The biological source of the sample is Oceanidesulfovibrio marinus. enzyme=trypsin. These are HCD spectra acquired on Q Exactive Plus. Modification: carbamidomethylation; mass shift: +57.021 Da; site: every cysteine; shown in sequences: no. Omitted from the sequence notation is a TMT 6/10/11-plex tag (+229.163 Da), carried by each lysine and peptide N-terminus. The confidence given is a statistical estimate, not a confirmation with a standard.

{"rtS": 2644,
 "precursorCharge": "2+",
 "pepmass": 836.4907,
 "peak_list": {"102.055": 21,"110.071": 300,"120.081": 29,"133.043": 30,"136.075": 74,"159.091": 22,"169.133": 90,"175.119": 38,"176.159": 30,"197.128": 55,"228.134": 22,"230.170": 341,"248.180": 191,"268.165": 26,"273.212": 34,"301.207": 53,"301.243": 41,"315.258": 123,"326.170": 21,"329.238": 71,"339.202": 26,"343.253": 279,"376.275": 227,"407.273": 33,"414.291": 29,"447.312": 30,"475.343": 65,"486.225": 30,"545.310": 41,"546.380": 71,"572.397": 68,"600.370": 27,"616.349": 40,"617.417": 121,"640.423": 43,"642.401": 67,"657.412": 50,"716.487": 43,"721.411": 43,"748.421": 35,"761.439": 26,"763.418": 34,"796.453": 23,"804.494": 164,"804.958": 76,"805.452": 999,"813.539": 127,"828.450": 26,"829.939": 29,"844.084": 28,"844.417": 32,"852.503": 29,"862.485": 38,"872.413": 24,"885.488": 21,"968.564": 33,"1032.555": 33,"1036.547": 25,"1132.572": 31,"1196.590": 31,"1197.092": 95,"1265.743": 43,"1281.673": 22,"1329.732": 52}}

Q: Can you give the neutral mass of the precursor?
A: 1670.967 Da; that is (m/z − 1.00728) times 2.

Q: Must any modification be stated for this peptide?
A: Modified: yes (oxidation on M10).

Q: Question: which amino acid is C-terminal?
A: That is lysine (K).

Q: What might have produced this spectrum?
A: IPSLPDVPTM(ox)K [high, 98%]

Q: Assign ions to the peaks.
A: 376.275 y1; 721.411 y4; 1032.555 y7; 1329.732 y10; 343.253 b1; 640.423 b4; 852.503 b6; 657.412 y4-CH4SO; 968.564 y7-CH4SO; 315.258 a1; 804.494 p-CH4SO++; 230.170 whole tag
Further peaks fit a co-eluting peptide: VSEAFVSM(ox)MAK [z=2] - 447.312 y2; 545.310 b3; 616.349 b4; 763.418 b5; 862.485 b6